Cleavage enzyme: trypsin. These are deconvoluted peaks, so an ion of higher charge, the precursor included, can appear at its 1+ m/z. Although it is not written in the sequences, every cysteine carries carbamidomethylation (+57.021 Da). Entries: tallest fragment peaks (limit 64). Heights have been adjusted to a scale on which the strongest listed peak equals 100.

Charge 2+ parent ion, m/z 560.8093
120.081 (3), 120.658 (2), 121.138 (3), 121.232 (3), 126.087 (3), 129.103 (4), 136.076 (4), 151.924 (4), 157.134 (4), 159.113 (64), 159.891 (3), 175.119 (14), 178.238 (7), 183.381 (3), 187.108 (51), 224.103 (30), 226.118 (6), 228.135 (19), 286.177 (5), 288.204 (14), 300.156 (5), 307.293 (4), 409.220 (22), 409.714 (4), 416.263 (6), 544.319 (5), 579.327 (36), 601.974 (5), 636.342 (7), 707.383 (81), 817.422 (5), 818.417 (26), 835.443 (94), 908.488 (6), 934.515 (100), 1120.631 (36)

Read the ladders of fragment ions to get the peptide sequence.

The precursor has m/z 560.8093 and charge 2+, which gives a neutral mass of 1119.604 Da.

y ladder from the C-terminus, baseline water + proton = 19.018:
y1 175.119: +156.101 = R
y2 288.204: +113.085 = L/I
y3 416.263: +128.059 = Q
y4 579.327: +163.064 = Y
y5 707.383: +128.056 = Q
y6 835.443: +128.060 = Q
y7 934.515: +99.072 = V
Gap between the last y ion and the whole peptide (MH+): 186.10 = tentatively W, or S + V, order unknown

b series, N-terminal residue first, counted from a proton (1.007):
b2 187.108: +186.101 = tentatively S + V, order unknown
b3 286.177: +99.069 = V

Combined: <186.101>VQQYQLR. These steps give only the mass of each gap. Each L may be isoleucine.

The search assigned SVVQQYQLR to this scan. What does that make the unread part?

186.101: SV, 186.100 by calculation
Total: 1119.604 Da calculated, 1119.604 Da from the precursor.

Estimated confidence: 0.99
Assignments: 136.076 = Y immonium, 159.113 = a2, 175.119 = y1, 187.108 = b2, 228.135 = VQ internal, 286.177 = b3, 288.204 = y2, 409.714 = y6-NH3 2+, 416.263 = y3, 579.327 = y4, 707.383 = y5, 818.417 = y6-NH3, 835.443 = y6, 934.515 = y7